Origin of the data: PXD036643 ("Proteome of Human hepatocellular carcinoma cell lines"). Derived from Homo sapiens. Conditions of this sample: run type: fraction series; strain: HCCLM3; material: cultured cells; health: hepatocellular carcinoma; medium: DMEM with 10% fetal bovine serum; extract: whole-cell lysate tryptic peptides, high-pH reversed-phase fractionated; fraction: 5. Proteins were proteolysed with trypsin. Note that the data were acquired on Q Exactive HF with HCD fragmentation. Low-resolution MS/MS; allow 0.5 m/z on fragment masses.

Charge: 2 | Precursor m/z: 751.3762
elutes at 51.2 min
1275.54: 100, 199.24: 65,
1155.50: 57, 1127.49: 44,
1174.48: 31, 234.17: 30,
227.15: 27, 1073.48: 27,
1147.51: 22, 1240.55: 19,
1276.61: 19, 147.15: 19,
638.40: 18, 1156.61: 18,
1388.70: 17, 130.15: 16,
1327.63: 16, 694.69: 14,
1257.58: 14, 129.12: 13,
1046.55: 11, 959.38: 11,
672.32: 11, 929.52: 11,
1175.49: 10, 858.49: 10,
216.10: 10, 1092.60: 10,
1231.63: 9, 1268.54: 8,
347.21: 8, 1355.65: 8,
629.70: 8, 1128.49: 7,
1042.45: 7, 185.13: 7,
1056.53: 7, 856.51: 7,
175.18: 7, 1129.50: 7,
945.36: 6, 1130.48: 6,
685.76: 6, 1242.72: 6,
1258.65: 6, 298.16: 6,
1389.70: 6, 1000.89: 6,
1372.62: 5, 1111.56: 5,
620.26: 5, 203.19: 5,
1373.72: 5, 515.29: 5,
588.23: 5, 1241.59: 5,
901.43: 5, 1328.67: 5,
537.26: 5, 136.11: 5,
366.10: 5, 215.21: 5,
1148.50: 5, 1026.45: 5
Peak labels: y1 +K at 147.15 | y2 +S at 234.17 | y3 +L at 347.21 | y6 +SSE(+21.98) at 672.32 | y7 +W at 858.49 | y8 +T at 959.38 | y9 +N at 1073.48 | y9²⁺ at 537.26 | y10 +T at 1174.48 | y11 +T at 1275.54 | y11²⁺ at 638.40 | y12 +L at 1388.70 | y12²⁺ at 694.69 | b2 +IL at 227.15 | b10 at 1155.50 | b11 +L at 1268.54 | b12 +S at 1355.65 | y1-H2O at 129.12 | y1-NH3 at 130.15 | y2-H2O at 216.10 | y9-NH3 at 1056.53 | y11-H2O at 1257.58 | a2 at 199.24 | a5 at 515.29 | a10 at 1127.49 | a11 at 1240.55 | a12 at 1327.63 | b10 13C at 1156.61 | y10 13C at 1175.49 | y11-H2O 13C at 1258.65 | y11 13C at 1276.61 | y12 13C at 1389.70
Peptide candidates:
* ILTTNTWSSELSK with a sodium ion in place of a proton (+21.982 Da); the site is not settled 0.90